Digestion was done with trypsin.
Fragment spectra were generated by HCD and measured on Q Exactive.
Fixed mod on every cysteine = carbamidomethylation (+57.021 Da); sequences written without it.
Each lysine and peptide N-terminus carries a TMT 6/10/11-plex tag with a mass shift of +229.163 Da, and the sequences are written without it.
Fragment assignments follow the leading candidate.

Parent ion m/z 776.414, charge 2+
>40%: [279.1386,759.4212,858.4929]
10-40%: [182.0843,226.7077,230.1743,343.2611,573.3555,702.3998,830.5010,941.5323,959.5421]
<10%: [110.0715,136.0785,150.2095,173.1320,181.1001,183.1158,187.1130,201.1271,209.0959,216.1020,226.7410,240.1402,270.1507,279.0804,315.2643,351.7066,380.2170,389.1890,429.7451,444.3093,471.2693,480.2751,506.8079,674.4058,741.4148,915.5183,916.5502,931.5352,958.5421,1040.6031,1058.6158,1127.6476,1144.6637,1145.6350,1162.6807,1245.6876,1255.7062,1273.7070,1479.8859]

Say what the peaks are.
182.0843 -> y(1) +Y; 279.1386 -> y(2) +P; 343.2611 -> b(1) +I; 444.3093 -> b(2) +T; 573.3555 -> b(3) +E; 702.3998 -> b(4) +E; 759.4212 -> b(5) +G; 858.4929 -> b(6) +V; 959.5421 -> b(7) +T; 1058.6158 -> b(8) +V; 1273.7070 -> b(10) +SQ; 389.1890 -> y(3)-H2O; 741.4148 -> b(5)-H2O; 941.5323 -> b(7)-H2O; 1040.6031 -> b(8)-H2O; 1255.7062 -> b(10)-H2O; 315.2643 -> a(1); 674.4058 -> a(4); 830.5010 -> a(6); 931.5352 -> a(7); 173.1320 -> int. VT-CO; 183.1158 -> int. VT-H2O; 187.1130 -> int. VS; 201.1271 -> int. VT; 216.1020 -> int. SQ; 136.0785 -> immonium Y; 230.1743 -> whole tag

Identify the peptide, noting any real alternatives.
#1 ITEEGVTVSQPY - 0.99

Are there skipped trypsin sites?
Missed cleavages: none.

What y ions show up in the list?
y1 and y2.